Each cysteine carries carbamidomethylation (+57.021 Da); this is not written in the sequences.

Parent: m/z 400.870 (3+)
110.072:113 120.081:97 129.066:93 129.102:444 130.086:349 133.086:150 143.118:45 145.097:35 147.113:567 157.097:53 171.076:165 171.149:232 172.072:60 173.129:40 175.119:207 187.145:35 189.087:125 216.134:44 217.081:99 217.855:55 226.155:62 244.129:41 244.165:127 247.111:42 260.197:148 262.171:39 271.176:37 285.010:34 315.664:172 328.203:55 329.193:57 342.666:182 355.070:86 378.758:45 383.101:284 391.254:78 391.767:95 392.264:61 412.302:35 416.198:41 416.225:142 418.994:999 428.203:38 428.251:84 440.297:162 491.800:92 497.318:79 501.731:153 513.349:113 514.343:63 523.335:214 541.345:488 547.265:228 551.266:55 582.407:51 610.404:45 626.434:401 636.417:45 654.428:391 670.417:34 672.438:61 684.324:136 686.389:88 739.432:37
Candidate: VVGNFHMSPGR - 99%
Chemical formula: C52H81N17O14S; Calculated mass: 1199.5870 Da; Backbone bonds with an ion: 8 of 10; Precursor neutral mass: 1199.588 Da; Order not shown by the fragments: G3-N4, P9-G10
Annotation:
171.15,a2
547.27,y5
175.12,y1
342.67,y6++
501.73,y9++
416.23,y4
684.32,y6
110.07,immonium H
120.08,immonium F
329.19,y3
551.27,y10++
416.20,y7++

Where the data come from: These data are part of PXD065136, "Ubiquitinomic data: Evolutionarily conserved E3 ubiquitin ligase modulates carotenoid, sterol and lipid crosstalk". Species of origin: Phaffia rhodozyma. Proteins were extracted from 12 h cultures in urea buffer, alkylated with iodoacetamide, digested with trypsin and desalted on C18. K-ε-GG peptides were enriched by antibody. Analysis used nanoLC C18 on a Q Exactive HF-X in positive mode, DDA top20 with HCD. Sample conditions: strain: CBS 6938; genotype: wild type; material: cells; time: 12 h culture; extract: K-ε-GG ubiquitin remnant peptide enrichment. Enzymatic digestion was performed using trypsin. Instrument: Q Exactive HF-X; fragmentation: HCD.